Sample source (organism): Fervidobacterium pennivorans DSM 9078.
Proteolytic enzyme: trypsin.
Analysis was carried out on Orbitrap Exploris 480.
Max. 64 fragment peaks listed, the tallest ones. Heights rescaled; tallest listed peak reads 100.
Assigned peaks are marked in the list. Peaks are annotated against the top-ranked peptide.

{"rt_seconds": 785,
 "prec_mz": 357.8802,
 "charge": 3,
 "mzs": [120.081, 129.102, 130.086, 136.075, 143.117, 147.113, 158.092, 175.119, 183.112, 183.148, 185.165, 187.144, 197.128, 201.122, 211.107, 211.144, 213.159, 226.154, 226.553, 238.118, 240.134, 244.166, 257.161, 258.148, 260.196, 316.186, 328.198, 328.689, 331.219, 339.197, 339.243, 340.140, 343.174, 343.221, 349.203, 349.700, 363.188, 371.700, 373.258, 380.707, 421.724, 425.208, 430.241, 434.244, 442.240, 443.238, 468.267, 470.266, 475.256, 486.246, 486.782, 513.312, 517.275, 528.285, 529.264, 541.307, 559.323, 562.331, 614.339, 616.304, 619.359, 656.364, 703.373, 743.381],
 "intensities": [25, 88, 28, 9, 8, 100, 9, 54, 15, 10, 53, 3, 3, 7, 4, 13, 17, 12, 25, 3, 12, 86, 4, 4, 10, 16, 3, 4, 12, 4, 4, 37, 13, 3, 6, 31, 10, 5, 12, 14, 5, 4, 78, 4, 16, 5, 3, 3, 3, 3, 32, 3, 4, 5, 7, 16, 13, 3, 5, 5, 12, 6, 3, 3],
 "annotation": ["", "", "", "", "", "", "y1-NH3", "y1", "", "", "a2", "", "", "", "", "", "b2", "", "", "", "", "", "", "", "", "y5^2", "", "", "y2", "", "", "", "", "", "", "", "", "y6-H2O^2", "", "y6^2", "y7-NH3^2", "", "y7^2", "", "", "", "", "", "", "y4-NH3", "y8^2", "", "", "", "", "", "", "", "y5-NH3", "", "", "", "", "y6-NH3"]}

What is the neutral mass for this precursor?
With 1.00728 as the proton mass, (m/z − 1.00728) × 3 = 1070.619 Da.

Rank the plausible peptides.
VIVEKGDRR (prob. 99%)

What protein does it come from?
Phosphate propanoyltransferase (Ferpe_1605, H9UDS1), residues 146 to 154.